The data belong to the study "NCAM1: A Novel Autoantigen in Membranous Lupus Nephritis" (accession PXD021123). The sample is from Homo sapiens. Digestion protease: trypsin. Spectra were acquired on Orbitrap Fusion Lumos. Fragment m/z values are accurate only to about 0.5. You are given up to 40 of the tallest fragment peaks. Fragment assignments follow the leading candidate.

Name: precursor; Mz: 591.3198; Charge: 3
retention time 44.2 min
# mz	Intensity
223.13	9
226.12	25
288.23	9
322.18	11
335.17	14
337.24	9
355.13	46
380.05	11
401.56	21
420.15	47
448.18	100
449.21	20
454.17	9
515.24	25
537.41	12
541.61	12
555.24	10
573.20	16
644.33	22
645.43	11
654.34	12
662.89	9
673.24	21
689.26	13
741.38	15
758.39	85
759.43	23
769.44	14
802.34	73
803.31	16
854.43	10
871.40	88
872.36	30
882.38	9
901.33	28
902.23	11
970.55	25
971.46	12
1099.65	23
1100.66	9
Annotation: y6 (758.39) | y7 +L (871.40) | y9^2+ +AS (515.24) | b9 (901.33) | y6-17 (741.38) | y7-17 (854.43) | y5 or b6 (644.33) | y6 13C (759.43) | y7 13C (872.36) | b9 13C (902.23)
Candidates, best first:
1) LNNSKSVASLNRSPER - about even, 45%
2) ILQAEVNLEVDVVDSK isolated at M+1 - less likely, 10%
3) something else - about even, 45%